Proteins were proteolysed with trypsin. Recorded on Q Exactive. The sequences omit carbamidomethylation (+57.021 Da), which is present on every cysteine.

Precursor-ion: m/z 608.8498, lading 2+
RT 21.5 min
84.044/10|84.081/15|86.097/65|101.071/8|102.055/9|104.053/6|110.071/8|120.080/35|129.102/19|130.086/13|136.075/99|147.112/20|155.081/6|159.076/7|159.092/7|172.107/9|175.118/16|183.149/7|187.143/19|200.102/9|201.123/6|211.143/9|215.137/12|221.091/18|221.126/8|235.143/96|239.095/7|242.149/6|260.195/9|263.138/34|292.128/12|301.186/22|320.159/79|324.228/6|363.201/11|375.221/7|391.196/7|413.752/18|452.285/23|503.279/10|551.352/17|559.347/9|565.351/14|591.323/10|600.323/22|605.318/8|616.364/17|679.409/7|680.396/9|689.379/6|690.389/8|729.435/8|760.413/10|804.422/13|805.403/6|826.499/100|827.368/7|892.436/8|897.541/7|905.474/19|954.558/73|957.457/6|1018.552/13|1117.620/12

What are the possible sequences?
VYGAPLLQVEK
Probability: 99%

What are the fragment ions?
84.044 is Imm-E-H2O, 84.081 is Imm-K-NH3, 86.097 is Imm-L/I, 101.071 is Imm-Q, 102.055 is Imm-E, 129.102 is y1-H2O, 130.086 is y1-NH3, 136.075 is Imm-Y, 147.112 is y1, 183.149 is internal-PL-CO, 211.143 is internal-PL, 221.091 is internal-YG, 235.143 is a2, 242.149 is internal-LQ, 263.138 is b2, 292.128 is internal-YGA, 320.159 is b3, 324.228 is internal-PLL, 363.201 is a4, 375.221 is y3, 391.196 is b4, 413.752 is y7(2+), 452.285 is internal-PLLQ, 503.279 is y4, 551.352 is internal-PLLQV, 616.364 is y5, 680.396 is internal-PLLQVE, 826.499 is y7, 897.541 is y8, 954.558 is y9, 1117.620 is y10

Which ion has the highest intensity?
Ion y7 is the peak at m/z 826.499: the last 7 residues (PLLQVEK), charge 1+.

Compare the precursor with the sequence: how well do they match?
Calculation gives m/z 608.8504, hence an error of -1.0 ppm.

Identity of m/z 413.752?
The peak at m/z 413.752 belongs to y7(2+), i.e. the last 7 residues (PLLQVEK), charge 2+.